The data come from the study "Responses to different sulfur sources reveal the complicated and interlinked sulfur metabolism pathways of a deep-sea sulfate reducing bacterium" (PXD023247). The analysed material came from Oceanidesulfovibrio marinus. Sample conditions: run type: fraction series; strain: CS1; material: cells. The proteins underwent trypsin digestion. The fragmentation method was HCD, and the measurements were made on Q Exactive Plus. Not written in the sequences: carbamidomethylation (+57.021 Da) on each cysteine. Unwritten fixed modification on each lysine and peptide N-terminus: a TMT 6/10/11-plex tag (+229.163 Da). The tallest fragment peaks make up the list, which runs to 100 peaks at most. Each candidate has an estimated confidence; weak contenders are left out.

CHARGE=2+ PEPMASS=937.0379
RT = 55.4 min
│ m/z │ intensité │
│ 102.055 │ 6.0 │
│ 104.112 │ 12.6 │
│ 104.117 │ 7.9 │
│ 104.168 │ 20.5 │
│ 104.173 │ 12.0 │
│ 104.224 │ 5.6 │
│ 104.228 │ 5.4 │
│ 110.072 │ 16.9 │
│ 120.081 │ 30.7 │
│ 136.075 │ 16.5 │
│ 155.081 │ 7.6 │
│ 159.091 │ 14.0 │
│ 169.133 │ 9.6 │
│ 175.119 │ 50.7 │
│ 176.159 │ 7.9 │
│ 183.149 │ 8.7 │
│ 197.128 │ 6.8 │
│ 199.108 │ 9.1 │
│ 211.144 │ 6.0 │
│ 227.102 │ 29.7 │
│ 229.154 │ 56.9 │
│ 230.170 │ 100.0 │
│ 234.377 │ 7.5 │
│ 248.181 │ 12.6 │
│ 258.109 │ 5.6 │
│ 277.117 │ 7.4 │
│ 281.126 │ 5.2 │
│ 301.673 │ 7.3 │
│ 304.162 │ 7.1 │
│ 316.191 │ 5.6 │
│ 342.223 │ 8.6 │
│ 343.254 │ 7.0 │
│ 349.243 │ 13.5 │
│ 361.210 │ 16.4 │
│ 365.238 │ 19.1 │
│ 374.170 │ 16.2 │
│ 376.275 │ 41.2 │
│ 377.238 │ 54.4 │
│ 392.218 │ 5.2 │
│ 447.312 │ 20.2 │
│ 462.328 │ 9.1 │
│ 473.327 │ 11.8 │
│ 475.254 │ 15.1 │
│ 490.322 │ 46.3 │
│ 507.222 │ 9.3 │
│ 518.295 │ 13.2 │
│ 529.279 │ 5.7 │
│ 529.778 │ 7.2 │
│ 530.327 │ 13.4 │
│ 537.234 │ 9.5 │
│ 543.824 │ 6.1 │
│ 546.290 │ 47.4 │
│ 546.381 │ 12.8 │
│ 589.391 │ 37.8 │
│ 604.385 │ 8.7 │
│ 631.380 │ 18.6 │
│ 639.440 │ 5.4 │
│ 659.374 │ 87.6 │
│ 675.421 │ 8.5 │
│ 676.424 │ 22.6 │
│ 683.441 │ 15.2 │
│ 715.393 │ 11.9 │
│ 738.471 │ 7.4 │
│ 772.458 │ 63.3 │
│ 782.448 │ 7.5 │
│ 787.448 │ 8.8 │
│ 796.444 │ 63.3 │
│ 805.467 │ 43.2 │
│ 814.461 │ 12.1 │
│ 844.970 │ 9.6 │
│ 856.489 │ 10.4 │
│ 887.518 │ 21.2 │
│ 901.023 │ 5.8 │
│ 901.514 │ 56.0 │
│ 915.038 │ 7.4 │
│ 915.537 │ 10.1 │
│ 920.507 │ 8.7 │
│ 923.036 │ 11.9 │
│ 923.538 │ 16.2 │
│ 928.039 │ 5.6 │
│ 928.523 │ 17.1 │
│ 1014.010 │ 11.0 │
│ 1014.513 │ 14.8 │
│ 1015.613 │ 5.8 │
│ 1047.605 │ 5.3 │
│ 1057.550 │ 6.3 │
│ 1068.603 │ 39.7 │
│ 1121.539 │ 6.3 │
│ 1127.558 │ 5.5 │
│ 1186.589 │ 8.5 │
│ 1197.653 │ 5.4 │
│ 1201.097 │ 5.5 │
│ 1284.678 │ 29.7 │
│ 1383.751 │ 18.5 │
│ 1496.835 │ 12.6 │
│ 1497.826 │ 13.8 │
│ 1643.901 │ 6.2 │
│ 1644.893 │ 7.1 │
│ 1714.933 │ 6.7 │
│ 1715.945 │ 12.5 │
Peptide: FLVSEPLAQELIER - high
Molecular formula: C83[13C]4H142N19[15N]O25
Theoretical neutral mass: 1872.0560 Da
Precursor mass error: +2.8 ppm
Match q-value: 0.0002
Stretches of unproven order: P6-L7, A8-Q9
Annotated peaks:
m/z 102.055: imm. E
m/z 120.081: imm. F
m/z 175.119: y1+
m/z 230.170: tag ion
m/z 304.162: y2+
m/z 349.243: a1+
m/z 377.238: b1+
m/z 462.328: a2+
m/z 490.322: b2+
m/z 530.327: y4+
m/z 589.391: b3+
m/z 659.374: y5+
m/z 676.424: b4+
m/z 787.448: b5-H2O+
m/z 805.467: b5+
m/z 928.039: precursor-H2O++
m/z 928.523: precursor-NH3++
m/z 1015.613: b7+
m/z 1068.603: y9+
m/z 1197.653: y10+
m/z 1284.678: y11+
m/z 1383.751: y12+
m/z 1496.835: y13+
m/z 1497.826: y13+ 13C